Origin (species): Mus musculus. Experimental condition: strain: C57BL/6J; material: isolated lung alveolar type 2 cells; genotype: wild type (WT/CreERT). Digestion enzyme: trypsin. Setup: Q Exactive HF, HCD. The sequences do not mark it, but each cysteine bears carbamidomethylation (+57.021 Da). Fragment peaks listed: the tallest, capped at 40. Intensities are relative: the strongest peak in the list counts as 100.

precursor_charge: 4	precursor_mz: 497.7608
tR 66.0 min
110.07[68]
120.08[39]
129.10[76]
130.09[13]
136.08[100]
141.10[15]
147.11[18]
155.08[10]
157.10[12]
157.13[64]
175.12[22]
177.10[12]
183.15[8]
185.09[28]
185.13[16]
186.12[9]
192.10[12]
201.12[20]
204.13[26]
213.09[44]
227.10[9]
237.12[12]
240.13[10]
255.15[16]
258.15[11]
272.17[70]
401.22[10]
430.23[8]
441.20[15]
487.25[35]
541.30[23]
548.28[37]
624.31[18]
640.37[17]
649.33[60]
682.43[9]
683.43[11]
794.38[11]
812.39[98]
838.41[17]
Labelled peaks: 147.11 y1, 204.13 y2, 430.23 y4, 487.25 y5, 624.31 y6, 838.41 y8, 185.09 b2, 157.10 b3^2+, 541.30 b5, 640.37 b6, 129.10 y1-H2O, 130.09 y1-NH3, 186.12 y2-H2O, 441.20 internal PDID, 110.07 H immonium
Peptide matches: {"SPKLDVNAPDIDVHGPEGK": "99%"}
Monoisotopic mass: 1987.0011 Da
Precursor error: +6.5 ppm
Intensity explained: 35%
Taxon: Mus musculus
Residues whose order the peaks leave open: S1-P2, L4-D5, N7-I11, D12-V13, P16-E17